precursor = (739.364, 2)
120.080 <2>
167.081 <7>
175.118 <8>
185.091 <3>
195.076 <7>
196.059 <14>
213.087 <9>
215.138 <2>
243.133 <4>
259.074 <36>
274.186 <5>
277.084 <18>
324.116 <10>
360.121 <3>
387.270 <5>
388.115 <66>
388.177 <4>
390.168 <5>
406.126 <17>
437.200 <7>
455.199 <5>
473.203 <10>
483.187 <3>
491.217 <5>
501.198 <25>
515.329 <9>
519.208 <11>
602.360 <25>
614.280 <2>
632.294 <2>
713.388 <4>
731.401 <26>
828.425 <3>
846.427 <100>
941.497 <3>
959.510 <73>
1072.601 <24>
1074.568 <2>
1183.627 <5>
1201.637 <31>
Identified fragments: {"y1": 175.118, "y2": 274.186, "y3": 387.270, "y5": 515.329, "y6": 602.360, "y7": 731.401, "y8": 846.427, "y9": 959.510, "y10": 1072.601, "y11": 1201.637, "b2": 277.084, "b3": 406.126, "b4": 519.208, "b5": 632.294, "y7-H2O": 713.388, "y9-H2O": 941.497, "y11-H2O": 1183.627, "b2-CH4SO": 213.087, "b2-H2O": 259.074, "b3-H2O": 388.115, "b4-H2O": 501.198, "b5-H2O": 614.280, "a4": 491.217, "int(EL-CO)": 215.138, "int(EL)": 243.133, "int(M[Oxidation]EL)": 390.168}
Top hit: EM[Oxidation]ELIDESGALVR
Confidence: 0.99
Modified residues: oxidation on M2 | Chemical formula: C61H104N16O24S | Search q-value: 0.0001 | Organism: Caenorhabditis elegans | Observed mass: 1476.713 Da | Order taken from the database: E1-M2, G9-A10

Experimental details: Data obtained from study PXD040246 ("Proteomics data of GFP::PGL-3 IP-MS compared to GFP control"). The sample is from Caenorhabditis elegans. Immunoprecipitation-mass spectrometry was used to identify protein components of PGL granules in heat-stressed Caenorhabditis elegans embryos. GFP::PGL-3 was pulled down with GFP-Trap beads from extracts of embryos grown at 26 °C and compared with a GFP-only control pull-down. Proteins were cut into peptides with trypsin. Measured on Orbitrap Exploris 480 (HCD).